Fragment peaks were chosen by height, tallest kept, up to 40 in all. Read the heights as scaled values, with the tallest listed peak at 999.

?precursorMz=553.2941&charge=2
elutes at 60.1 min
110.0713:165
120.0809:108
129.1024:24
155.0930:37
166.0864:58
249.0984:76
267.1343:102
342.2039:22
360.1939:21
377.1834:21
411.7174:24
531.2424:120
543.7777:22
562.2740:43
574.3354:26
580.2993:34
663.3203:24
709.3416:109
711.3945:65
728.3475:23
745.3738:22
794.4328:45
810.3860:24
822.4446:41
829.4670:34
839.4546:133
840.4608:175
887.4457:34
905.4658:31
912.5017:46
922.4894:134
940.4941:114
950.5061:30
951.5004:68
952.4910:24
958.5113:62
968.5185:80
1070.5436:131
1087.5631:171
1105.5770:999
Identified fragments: y1 +F at 166.0864, y2 +T at 267.1343, y7 at 840.4608, y8 +Q at 968.5185, b6 at 711.3945, b7 +Q at 839.4546, b8 +T at 940.4941, y3-H2O at 377.1834, y7-H2O at 822.4446, y8-H2O at 950.5061, y8-NH3 at 951.5004, b2-NH3 at 249.0984, b5-H2O at 580.2993, b7-NH3++ at 411.7174, b8-H2O at 922.4894, a8 at 912.5017, precursor at 1105.5770, immonium H at 110.0713, immonium F at 120.0809
Top hit: HQGKFLQTF (high)
Modified residues: none
Chemical formula: C52H76N14O13
Precursor error: +1.8 ppm
Bond coverage: 5 of 8
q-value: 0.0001
Source protein: NUAK family SNF1-like kinase 2 (NUAK2, Q9H093)
Protein positions: 201-209
Measured neutral mass: 1104.574 Da

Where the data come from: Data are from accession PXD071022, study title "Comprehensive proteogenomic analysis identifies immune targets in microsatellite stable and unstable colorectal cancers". Sample source (organism): Homo sapiens. Conditions of this sample: material: primary tumor tissue (colon); clinical group: colorectal adenocarcinoma; extract: HLA class I peptides (W6/32 immunoprecipitation). Digestion: none; peptides measured without protease treatment. What were the spectra measured on? Orbitrap Ascend.